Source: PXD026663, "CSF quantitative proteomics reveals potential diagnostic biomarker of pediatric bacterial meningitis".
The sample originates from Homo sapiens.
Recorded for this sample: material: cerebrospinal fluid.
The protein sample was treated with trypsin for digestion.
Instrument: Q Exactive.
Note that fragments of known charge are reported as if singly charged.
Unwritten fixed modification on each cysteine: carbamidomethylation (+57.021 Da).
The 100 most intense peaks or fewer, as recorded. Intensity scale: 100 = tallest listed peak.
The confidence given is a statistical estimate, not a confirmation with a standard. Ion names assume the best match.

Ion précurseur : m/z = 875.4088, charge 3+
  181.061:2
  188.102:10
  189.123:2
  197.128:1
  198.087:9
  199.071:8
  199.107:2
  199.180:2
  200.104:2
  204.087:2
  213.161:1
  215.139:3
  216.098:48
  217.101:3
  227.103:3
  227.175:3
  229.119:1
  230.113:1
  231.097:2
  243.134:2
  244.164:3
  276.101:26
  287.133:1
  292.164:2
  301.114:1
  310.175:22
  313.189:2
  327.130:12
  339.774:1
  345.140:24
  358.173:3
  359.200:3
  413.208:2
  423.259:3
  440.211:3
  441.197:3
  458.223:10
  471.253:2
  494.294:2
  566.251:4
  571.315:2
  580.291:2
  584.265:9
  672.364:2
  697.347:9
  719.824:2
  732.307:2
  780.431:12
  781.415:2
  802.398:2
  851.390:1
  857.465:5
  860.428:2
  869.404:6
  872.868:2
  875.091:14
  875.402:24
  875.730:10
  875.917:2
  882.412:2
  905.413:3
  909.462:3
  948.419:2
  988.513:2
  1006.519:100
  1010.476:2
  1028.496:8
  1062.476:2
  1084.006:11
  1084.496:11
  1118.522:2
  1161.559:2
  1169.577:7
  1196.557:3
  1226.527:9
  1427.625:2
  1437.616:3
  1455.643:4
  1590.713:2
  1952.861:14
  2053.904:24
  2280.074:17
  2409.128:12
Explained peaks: 310.175 y2 +YK, 423.259 y3 +I, 494.294 y4 +A, 780.431 y7 +GTQ, 909.462 y8 +E, 1006.519 y9 +P, 1169.577 y10 +Y, 948.419 y16 2+, 1952.861 y17 +G, 2053.904 y18 +T, 1084.006 y19 2+ +L, 2280.074 y20 +I, 2409.128 y21 +E, 216.098 b2 +NT, 345.140 b3 +E, 458.223 b4 +I, 571.315 b5 +L, 672.364 b6 +T, 1226.527 b11, 1455.643 b13 +QT, 292.164 y2-H2O, 988.513 y9-H2O, 1196.557 y21-NH3 2+, 198.087 b2-H2O, 199.071 b2-NH3, 327.130 b3-H2O, 440.211 b4-H2O, 441.197 b4-NH3, 1437.616 b13-H2O, 188.102 a2, 869.404 prec-H2O 3+, 875.402 prec 3+, 197.128 int LT-H2O, 199.107 int PE-CO, 199.180 int IL-CO, 200.104 int QA, 215.139 int LT, 227.103 int PE, 227.175 int IL, 230.113 int QT, 231.097 int TE, 243.134 int EI, 287.133 int GTQ, 313.189 int QAI, 358.173 int GTQA, 584.265 int PEGTQA, 217.101 b2 13C, 875.730 prec 3+ 13C
Shortlist:
1) NTEILTGSWSDQTYPEGTQAIYK, carrying a sodium ion in place of a proton (+21.982 Da) at an undetermined site | fairly confident
Protein match: Complement factor H (CFH, P08603); Protein's organism: Homo sapiens; Observed mass: 2623.205 Da